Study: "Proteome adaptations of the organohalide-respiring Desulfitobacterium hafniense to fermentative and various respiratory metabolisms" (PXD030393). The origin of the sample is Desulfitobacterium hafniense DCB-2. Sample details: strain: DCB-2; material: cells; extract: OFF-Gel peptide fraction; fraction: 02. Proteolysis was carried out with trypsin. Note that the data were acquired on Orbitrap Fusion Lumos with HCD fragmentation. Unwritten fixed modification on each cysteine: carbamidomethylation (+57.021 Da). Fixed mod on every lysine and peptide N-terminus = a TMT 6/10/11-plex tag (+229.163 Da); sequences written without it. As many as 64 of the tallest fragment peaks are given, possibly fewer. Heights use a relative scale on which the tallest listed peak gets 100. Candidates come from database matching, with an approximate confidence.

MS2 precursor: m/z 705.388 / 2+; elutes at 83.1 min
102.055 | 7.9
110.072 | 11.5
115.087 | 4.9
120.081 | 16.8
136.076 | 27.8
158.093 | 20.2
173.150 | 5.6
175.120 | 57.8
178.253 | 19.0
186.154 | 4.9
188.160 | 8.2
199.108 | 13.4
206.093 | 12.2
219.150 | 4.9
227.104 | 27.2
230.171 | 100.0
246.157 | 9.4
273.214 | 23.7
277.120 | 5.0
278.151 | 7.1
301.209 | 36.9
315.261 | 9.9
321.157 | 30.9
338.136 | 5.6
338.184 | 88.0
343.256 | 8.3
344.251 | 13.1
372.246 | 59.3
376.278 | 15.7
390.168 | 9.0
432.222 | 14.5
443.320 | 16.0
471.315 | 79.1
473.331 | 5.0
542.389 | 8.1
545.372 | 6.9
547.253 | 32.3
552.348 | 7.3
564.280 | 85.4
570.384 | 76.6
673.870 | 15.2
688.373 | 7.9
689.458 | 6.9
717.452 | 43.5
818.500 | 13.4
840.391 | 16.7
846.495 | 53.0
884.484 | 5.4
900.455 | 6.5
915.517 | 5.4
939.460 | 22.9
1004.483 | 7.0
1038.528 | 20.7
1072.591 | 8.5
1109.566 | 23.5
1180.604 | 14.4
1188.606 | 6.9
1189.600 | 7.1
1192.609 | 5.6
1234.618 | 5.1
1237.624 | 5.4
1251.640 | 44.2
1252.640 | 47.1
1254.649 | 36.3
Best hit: AAVVFEPEYR
Estimated probability: 0.99
Alternative assignments: none
Modified residues: only the fixed ones
Molecular formula: C63[13C]4H101N14[15N]O18
Calculated mass: 1408.7554 Da
Backbone bonds with an ion: 8 of 9
Observed mass: 1408.761 Da
Peak labels: 175.120 is y1, 338.184 is y2, 564.280 is y4, 840.391 is y6, 939.460 is y7, 1038.528 is y8, 1109.566 is y9, 301.209 is b1, 372.246 is b2, 471.315 is b3, 570.384 is b4, 717.452 is b5, 846.495 is b6, 1072.591 is b8, 158.093 is y1-NH3, 321.157 is y2-NH3, 547.253 is y4-NH3, 273.214 is a1, 344.251 is a2, 443.320 is a3, 542.389 is a4, 689.458 is a5, 818.500 is a6, 199.108 is internal-EP-CO, 227.104 is internal-EP, 277.120 is internal-FE, 390.168 is internal-PEY, 102.055 is imm E, 120.081 is imm F, 136.076 is imm Y, 230.171 is tag ion